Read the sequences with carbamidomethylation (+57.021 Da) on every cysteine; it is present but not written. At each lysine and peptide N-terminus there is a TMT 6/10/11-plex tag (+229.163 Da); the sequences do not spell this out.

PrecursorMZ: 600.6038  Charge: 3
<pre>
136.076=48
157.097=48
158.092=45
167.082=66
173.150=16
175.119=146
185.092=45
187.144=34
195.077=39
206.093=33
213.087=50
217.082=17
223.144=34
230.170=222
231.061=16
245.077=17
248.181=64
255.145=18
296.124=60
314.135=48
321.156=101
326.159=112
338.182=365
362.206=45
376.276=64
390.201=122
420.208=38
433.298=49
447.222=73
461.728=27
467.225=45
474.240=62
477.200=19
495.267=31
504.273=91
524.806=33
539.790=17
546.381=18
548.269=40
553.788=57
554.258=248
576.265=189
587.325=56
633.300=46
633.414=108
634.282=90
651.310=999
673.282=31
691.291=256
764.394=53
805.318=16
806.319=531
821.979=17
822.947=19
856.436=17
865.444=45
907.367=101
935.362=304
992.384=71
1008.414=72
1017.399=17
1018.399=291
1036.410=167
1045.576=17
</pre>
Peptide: CGEDDETIPSEYR, probability 99%
Mods: only the fixed ones
Chemical formula: C71[13C]4H115N18[15N]O30S
Precursor error: +0.7 ppm
Intensity explained: 82%
Protein match: Calpastatin (CAST, P20810)
Residues: 328-340
Species: Homo sapiens
Precursor neutral mass: 1798.790 Da
Identified fragments:
<pre>
136.076=48 (immonium Y)
157.097=48 (int(PS-CO))
158.092=45 (y1-NH3)
167.082=66 (int(PS-H2O))
173.150=16 (unassigned)
175.119=146 (y1)
185.092=45 (int(PS))
187.144=34 (unassigned)
195.077=39 (unassigned)
206.093=33 (unassigned)
213.087=50 (unassigned)
217.082=17 (int(SE))
223.144=34 (unassigned)
230.170=222 (intact tag)
231.061=16 (int(DD))
245.077=17 (int(ED))
248.181=64 (unassigned)
255.145=18 (unassigned)
296.124=60 (int(PSE-H2O))
314.135=48 (int(PSE))
321.156=101 (y2-NH3)
326.159=112 (y5²⁺)
338.182=365 (y2)
362.206=45 (a1)
376.276=64 (unassigned)
390.201=122 (b1)
420.208=38 (unassigned)
433.298=49 (unassigned)
447.222=73 (b2)
461.728=27 (unassigned)
467.225=45 (y3)
474.240=62 (unassigned)
477.200=19 (int(PSEY))
495.267=31 (unassigned)
504.273=91 (unassigned)
524.806=33 (unassigned)
539.790=17 (unassigned)
546.381=18 (unassigned)
548.269=40 (a3)
553.788=57 (unassigned)
554.258=248 (y4)
576.265=189 (b3)
587.325=56 (unassigned)
633.300=46 (y5-H2O)
633.414=108 (unassigned)
634.282=90 (y5-NH3)
651.310=999 (y5)
673.282=31 (b4-H2O)
691.291=256 (b4)
764.394=53 (y6)
805.318=16 (unassigned)
806.319=531 (b5)
821.979=17 (unassigned)
822.947=19 (unassigned)
856.436=17 (unassigned)
865.444=45 (y7)
907.367=101 (a6)
935.362=304 (b6)
992.384=71 (unassigned)
1008.414=72 (a7)
1017.399=17 (unassigned)
1018.399=291 (b7-H2O)
1036.410=167 (b7)
1045.576=17 (unassigned)
</pre>

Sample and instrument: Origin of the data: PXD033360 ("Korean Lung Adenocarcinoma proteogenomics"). Taxon: Homo sapiens. Sample conditions: material: lung tissue; clinical group: never-smoker lung adenocarcinoma without EGFR or ALK alteration; extract: tryptic peptides, high-pH reversed-phase fraction, global proteome; fraction: 17. Peptides were generated by digestion with trypsin. The spectra come from Q Exactive, and fragmentation was by HCD.